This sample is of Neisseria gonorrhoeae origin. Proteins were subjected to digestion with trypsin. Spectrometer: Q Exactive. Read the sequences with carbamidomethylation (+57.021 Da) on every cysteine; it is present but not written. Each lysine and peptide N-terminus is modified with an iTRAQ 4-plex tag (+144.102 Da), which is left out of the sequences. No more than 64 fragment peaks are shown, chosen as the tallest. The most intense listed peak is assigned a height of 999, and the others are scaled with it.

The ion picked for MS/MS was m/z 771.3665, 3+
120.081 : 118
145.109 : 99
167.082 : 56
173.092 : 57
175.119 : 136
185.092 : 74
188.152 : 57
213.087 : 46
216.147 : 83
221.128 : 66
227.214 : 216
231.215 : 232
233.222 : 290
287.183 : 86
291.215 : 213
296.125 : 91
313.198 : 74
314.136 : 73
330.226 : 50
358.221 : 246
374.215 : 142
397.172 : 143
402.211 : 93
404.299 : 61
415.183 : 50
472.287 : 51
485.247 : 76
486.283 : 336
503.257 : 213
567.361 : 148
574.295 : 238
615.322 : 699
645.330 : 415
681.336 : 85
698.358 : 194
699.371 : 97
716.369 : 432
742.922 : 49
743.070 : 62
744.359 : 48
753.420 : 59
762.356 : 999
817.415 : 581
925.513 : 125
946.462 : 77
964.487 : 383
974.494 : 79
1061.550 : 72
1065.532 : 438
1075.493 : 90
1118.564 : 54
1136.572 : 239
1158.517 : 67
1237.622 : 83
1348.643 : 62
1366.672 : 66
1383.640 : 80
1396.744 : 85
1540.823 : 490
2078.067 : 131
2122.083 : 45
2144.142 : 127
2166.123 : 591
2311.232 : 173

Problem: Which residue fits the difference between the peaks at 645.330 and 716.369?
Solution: With a residue mass of 71.037, alanine (A) matches the gap of 71.039.

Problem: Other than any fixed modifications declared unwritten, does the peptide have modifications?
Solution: Reportable modification: yes; oxidation on M6.

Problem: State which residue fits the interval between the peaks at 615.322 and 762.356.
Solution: The gap amounts to 147.034; the matching residue is methionine (M) with oxidation at residue mass 147.035.

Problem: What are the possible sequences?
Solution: AAAQEM[Oxidation]PSETATFTAAAEQAR 0.99

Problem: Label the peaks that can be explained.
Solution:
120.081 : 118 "imm. F"
145.109 : 99 "cleaved tag"
167.082 : 56 "internal-PS-H2O"
173.092 : 57 "internal-TA"
175.119 : 136 "y1+"
185.092 : 74 "internal-PS"
188.152 : 57 "a1+"
213.087 : 46 "none"
216.147 : 83 "b1+"
221.128 : 66 "none"
227.214 : 216 "none"
231.215 : 232 "none"
233.222 : 290 "none"
287.183 : 86 "b2+"
291.215 : 213 "none"
296.125 : 91 "internal-PSE-H2O"
313.198 : 74 "none"
314.136 : 73 "internal-PSE"
330.226 : 50 "a3+"
358.221 : 246 "b3+"
374.215 : 142 "y3+"
397.172 : 143 "none"
402.211 : 93 "none"
404.299 : 61 "none"
415.183 : 50 "internal-PSET"
472.287 : 51 "none"
485.247 : 76 "y4-H2O+"
486.283 : 336 "b4+"
503.257 : 213 "y4+"
567.361 : 148 "none"
574.295 : 238 "y5+"
615.322 : 699 "b5+"
645.330 : 415 "y6+"
681.336 : 85 "none"
698.358 : 194 "y7-H2O+"
699.371 : 97 "none"
716.369 : 432 "y7+"
742.922 : 49 "none"
743.070 : 62 "none"
744.359 : 48 "none"
753.420 : 59 "none"
762.356 : 999 "b6+"
817.415 : 581 "y8+"
925.513 : 125 "none"
946.462 : 77 "none"
964.487 : 383 "y9+"
974.494 : 79 "none"
1061.550 : 72 "none"
1065.532 : 438 "y10+"
1075.493 : 90 "b9+"
1118.564 : 54 "y11-H2O+"
1136.572 : 239 "y11+"
1158.517 : 67 "b10-H2O+"
1237.622 : 83 "y12+"
1348.643 : 62 "none"
1366.672 : 66 "y13+"
1383.640 : 80 "none"
1396.744 : 85 "none"
1540.823 : 490 "none"
2078.067 : 131 "none"
2122.083 : 45 "none"
2144.142 : 127 "none"
2166.123 : 591 "none"
2311.232 : 173 "none"
Probably co-isolated: AGETITAADYIK, charge 2, m/z 770.93; its peaks: y1+ 291.215, b3+ 402.211, y2+ 404.299, y3+ 567.361, y7+ 925.513, b9+ 974.494